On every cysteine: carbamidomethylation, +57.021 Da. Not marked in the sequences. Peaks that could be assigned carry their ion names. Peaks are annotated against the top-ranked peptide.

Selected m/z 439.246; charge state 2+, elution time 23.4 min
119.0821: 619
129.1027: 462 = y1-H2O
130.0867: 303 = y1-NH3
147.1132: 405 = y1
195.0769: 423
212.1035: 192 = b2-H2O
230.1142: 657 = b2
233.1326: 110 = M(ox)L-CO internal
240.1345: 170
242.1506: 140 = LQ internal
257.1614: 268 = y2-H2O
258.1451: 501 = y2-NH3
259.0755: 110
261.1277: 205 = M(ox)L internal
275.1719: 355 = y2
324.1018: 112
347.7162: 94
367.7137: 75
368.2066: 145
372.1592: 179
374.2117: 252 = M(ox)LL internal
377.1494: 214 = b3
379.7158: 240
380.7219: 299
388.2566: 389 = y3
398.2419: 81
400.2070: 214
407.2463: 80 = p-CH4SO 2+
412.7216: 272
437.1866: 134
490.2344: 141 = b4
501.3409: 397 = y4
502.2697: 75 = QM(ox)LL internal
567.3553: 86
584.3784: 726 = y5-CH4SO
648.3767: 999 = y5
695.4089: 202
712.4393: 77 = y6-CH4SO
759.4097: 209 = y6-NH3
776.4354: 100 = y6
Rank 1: TQM(ox)LLQK (99%)
Modifications: oxidation on M3; Formula: C37H68N10O12S; Calculated monoisotopic mass: 876.4739 Da; Cleavages seen: 6 of 6; Measured neutral mass: 876.477 Da

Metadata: Sampled organism(s): Homo sapiens. The technique used to fragment the peptides was HCD.